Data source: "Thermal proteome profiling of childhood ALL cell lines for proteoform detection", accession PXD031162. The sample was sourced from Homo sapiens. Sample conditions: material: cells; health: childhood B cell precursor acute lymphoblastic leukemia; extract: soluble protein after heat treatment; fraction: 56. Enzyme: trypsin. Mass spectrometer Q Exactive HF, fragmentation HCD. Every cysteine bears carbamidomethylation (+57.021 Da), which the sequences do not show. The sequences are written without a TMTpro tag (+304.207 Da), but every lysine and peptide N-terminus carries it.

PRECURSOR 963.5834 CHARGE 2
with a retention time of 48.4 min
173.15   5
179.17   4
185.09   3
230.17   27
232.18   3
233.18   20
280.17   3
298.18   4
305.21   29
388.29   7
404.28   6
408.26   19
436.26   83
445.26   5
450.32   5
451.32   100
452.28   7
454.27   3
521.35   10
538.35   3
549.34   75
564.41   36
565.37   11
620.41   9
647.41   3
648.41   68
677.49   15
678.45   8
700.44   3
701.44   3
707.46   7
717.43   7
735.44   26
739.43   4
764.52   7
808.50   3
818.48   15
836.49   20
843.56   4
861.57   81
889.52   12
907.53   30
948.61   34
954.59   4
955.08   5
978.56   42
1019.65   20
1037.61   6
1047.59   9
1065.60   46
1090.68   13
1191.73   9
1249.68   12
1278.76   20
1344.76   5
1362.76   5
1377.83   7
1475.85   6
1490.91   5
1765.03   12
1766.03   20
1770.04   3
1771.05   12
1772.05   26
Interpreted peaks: y_1 at 451.32; y_2 at 564.41; y_3 at 677.49; y_4 at 764.52; y_5 at 861.57; y_6 at 948.61; y_7 at 1019.65; y_8 at 1090.68; y_9 at 1191.73; y_10 at 1278.76; y_11 at 1377.83; y_12 at 1490.91; b_1 at 436.26; b_2 at 549.34; b_3 at 648.41; b_4 at 735.44; b_5 at 836.49; b_6 at 907.53; b_7 at 978.56; b_8 at 1065.60; b_10 at 1249.68; b_11 at 1362.76; b_12 at 1475.85; y_5-H2O at 843.56; b_4-H2O at 717.43; b_5-H2O at 818.48; b_6-H2O at 889.52; b_8-H2O at 1047.59; b_11-H2O at 1344.76; a_1 at 408.26; a_2 at 521.35; a_3 at 620.41; a_5 at 808.50; a_8 at 1037.61; p-H2O++ at 954.59; p-NH3++ at 955.08; int SP at 185.09; int PSL-H2O at 280.17; int PSL at 298.18; tag ion at 305.21
Best hit: MLVSTAASPSLIK
How sure: almost certain, 99%
Lower-ranked matches: none
Molecular formula: C74[13C]14H154N16[15N]4O24S
Bond coverage: 12 of 12
From protein: Lamina-associated polypeptide 2, isoform alpha (TMPO, P42166)
Location: 303-315
Specificity: one end was not made by the enzyme
Order not fixed by the main ion series: none